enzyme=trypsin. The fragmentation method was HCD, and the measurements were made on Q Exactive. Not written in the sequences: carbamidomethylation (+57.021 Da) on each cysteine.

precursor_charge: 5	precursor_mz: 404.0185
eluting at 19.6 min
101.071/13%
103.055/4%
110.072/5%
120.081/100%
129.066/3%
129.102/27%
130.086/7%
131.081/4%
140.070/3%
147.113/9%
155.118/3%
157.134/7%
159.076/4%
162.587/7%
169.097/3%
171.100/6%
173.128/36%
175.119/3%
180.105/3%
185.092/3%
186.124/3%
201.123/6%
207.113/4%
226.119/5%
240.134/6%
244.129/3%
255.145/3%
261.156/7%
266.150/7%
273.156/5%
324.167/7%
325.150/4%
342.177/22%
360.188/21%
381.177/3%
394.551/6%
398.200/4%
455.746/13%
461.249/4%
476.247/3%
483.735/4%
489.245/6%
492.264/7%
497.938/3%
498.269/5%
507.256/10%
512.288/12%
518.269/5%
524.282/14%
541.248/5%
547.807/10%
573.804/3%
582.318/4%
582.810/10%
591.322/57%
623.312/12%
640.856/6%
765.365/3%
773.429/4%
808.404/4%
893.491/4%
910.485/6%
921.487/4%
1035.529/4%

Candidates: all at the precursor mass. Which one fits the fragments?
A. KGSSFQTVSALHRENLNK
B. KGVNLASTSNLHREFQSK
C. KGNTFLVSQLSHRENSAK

A, which is KGSSFQTVSALHRENLNK. Matched b and y ion counts: 15 for A, 3 for B and 2 for C.

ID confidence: 0.99
Peaks accounted for: imm. Q at 101.071, imm. H at 110.072, imm. F at 120.081, y1-H2O at 129.102, y1-NH3 at 130.086, y2^2+ at 131.081, y1 at 147.113, SA internal at 159.076, b2-NH3 at 169.097, TV-CO internal at 173.128, b2 at 186.124, TV internal at 201.123, y2-NH3 at 244.129, b3-H2O at 255.145, y2 at 261.156, b3 at 273.156, b4-H2O at 342.177, b4 at 360.188, y10^3+ at 394.551, y7^2+ at 455.746, FQTV internal at 476.247, b5-H2O at 489.245, b5 at 507.256, y8^2+ at 512.288, y9^2+ at 547.807, y10-H2O^2+ at 582.318, y10-NH3^2+ at 582.810, y10^2+ at 591.322, y11^2+ at 640.856, y6 at 773.429, y7 at 910.485